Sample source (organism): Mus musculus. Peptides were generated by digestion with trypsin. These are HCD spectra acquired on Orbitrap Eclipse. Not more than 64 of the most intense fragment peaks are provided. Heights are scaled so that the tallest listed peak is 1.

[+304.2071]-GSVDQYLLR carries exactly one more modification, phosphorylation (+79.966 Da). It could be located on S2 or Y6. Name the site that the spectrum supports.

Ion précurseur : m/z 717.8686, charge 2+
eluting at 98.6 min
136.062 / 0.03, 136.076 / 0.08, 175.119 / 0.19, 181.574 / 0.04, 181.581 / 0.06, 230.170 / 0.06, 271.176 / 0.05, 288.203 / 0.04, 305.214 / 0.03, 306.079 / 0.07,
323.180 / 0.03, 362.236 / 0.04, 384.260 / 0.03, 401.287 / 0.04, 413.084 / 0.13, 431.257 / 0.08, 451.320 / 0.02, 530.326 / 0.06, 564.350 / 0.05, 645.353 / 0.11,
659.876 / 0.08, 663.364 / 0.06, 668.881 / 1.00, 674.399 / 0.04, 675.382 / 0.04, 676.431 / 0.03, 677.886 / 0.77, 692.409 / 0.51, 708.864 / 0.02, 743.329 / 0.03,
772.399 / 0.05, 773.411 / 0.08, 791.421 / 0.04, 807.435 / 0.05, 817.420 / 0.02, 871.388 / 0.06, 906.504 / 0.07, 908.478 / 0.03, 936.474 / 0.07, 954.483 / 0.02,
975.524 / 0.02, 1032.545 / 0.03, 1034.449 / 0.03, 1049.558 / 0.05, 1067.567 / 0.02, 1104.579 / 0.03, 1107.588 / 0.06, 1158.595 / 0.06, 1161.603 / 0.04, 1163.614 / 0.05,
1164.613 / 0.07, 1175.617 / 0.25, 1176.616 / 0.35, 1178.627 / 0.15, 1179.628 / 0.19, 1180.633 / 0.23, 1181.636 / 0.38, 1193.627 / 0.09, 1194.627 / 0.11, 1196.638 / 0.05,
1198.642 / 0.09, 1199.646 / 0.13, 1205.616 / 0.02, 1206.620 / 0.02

Supporting ion data: y5 at 692.409, b5 at 871.388 and y7 at 906.504. Fit: S2, not Y6. The site of modification is S2; the peptide is [+304.2071]-GS[+79.9663]VDQYLLR.

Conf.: confident, 99%
Peaks accounted for:
- 136.076: imm. Y
- 175.119: y1
- 271.176: y2-17
- 288.203: y2
- 305.214: tag ion
- 362.236: b1
- 384.260: y3-17
- 401.287: y3
- 431.257: b2-98
- 530.326: b3-98
- 564.350: y4
- 645.353: b4-98
- 668.881: prec-98^2+
- 675.382: y5-17
- 692.409: y5
- 708.864: prec-18^2+
- 743.329: b4
- 773.411: b5-98
- 807.435: y6
- 871.388: b5
- 906.504: y7
- 936.474: b6-98
- 975.524: y8-98
- 1034.449: b6
- 1049.558: b7-98